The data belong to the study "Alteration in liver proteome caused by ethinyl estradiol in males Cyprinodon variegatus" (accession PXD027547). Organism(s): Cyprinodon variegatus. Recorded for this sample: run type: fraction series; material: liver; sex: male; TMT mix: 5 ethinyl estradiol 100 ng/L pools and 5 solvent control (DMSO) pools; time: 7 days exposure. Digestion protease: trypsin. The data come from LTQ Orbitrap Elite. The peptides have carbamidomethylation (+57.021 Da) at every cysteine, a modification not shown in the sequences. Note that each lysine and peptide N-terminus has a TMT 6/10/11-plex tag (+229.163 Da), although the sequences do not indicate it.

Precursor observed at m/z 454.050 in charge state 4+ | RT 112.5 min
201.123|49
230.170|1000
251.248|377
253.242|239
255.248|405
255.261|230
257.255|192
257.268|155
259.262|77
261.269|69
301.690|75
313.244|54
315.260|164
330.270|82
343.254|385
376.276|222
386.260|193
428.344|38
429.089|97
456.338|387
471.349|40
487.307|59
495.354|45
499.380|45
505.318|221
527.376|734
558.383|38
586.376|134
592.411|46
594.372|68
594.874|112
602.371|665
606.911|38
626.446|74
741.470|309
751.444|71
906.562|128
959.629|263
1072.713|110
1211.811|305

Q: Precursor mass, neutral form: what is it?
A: 1812.171 Da, obtained as 4 × (m/z − 1.00728).

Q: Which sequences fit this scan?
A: IIAVDIKPEK (confidence 99%)

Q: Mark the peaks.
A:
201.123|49 none
230.170|1000 tag ion
251.248|377 none
253.242|239 none
255.248|405 none
255.261|230 none
257.255|192 none
257.268|155 none
259.262|77 none
261.269|69 none
301.690|75 y3(2+)
313.244|54 none
315.260|164 a1
330.270|82 none
343.254|385 b1
376.276|222 y1
386.260|193 none
428.344|38 a2
429.089|97 none
456.338|387 b2
471.349|40 internal-IK
487.307|59 y2-H2O
495.354|45 none
499.380|45 a3
505.318|221 y2
527.376|734 b3
558.383|38 none
586.376|134 internal-DIK
592.411|46 none
594.372|68 y6(2+)
594.874|112 none
602.371|665 y3
606.911|38 none
626.446|74 b4
741.470|309 b5
751.444|71 none
906.562|128 none
959.629|263 y4
1072.713|110 y5
1211.811|305 b7

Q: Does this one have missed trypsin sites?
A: None were missed.

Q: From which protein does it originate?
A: Alcohol dehydrogenase 1 (A0A3Q2D7Y6), residues 221 to 230; number of other genes with the same peptide: 1.

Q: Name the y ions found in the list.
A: y1, y2, y3, y4, y5 and y6.

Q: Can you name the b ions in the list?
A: b1, b2, b3, b4, b5 and b7.